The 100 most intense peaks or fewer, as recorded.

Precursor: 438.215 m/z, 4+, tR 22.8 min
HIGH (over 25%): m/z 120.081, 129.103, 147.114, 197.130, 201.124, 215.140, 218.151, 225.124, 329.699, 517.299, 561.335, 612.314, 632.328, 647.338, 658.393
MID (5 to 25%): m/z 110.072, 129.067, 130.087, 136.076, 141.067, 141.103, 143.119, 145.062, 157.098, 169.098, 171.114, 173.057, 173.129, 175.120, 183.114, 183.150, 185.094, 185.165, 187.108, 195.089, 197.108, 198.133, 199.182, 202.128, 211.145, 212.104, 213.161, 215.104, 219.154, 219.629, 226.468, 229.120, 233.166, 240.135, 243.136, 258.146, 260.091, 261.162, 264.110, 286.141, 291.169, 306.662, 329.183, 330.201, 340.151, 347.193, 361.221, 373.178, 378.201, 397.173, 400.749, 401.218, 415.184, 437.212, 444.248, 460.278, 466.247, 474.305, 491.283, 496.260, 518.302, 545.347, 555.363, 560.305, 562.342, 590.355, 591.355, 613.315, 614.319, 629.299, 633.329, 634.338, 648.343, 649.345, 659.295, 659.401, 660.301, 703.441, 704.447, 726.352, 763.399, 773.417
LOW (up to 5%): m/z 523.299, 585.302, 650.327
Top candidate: GHSLADPDELRDPAEK (prob. 90%)
Modified residues: none | Elemental formula: C73H116N22O28 | Monoisotopic mass: 1748.8329 Da | Order not shown by the fragments: G1-H2, S3-A5, P7-D8, E9-D12, A14-E15
Fragment assignments:
m/z 110.072: Imm-H
m/z 129.103: y1-H2O
m/z 130.087: y1-NH3
m/z 147.114: y1
m/z 195.089: b2
m/z 258.146: y2-H2O
m/z 264.110: b3-H2O
m/z 329.183: y3-H2O
m/z 347.193: y3
m/z 397.173: b8++
m/z 444.248: y4
m/z 466.247: b5
m/z 585.302: y10++
m/z 660.301: b7-H2O
m/z 726.352: y13-NH3++

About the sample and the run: Proteins were digested with trypsin. Note that fragmentation was by HCD.